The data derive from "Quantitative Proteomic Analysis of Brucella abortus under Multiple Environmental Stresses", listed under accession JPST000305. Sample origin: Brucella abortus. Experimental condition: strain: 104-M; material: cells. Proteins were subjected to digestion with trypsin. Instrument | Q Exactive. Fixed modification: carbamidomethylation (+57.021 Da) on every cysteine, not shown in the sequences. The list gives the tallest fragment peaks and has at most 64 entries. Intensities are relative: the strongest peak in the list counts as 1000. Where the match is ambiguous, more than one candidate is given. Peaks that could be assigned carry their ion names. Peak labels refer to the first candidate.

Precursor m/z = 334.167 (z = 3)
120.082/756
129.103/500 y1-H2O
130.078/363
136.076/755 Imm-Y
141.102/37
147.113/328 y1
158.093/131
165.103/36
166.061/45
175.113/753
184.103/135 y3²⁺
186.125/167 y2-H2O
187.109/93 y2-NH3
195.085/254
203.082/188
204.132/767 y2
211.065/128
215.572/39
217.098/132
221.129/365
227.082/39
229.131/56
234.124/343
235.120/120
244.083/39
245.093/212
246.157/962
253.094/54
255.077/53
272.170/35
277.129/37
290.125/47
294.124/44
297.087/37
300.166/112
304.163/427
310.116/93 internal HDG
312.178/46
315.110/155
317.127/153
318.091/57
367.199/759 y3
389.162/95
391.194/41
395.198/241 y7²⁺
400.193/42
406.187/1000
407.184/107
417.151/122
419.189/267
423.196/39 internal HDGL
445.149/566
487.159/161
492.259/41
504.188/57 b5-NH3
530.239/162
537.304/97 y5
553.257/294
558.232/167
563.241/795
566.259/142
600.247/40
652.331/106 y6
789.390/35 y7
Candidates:
#1 NPHDGLYGK (0.99)
Modifications: none
Formula: C44H65N13O14
Explained intensity: 29%
From protein: Outer membrane protein assembly factor BamA (bamA, Q57CY5)
Residues: 591-599
Protein's organism: Brucella abortus
Neutral mass: 999.479 Da